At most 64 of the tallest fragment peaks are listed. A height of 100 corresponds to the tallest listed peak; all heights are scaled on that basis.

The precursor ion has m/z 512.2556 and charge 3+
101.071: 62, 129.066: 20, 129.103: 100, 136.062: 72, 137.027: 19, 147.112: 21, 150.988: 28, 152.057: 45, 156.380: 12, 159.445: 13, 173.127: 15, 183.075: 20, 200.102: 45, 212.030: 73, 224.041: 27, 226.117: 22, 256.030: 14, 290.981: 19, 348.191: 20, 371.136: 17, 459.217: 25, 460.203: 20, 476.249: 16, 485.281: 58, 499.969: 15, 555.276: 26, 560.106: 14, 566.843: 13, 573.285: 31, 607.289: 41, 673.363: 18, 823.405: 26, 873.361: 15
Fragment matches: 147.112 = y1 +K | 348.191 = y3 +SN | 476.249 = y4 +Q | 607.289 = y5 +M | 460.203 = b4 | 573.285 = b5 +I | 129.103 = y1-H2O | 459.217 = y4-NH3 | 226.117 = b2-H2O | 555.276 = b5-H2O | 101.071 = imm. Q
Sequence: DKESIVQQMQSNK
How sure: almost certain
Mods: none; Molecular formula: C62H107N19O24S; Monoisotopic mass: 1533.7457 Da; Mass error: -0.5 ppm; Backbone bonds with an ion: 6 of 12; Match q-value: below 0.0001; Observed mass: 1533.745 Da; Order not fixed by the main ion series: D1-S4, V6-Q8, S11-N12

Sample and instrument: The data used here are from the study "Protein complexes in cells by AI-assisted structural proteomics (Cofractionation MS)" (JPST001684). The sample was obtained from Bacillus subtilis subsp. subtilis str. 168. Sample details: strain: 168. Protease used: trypsin. The instrument used was Q Exactive.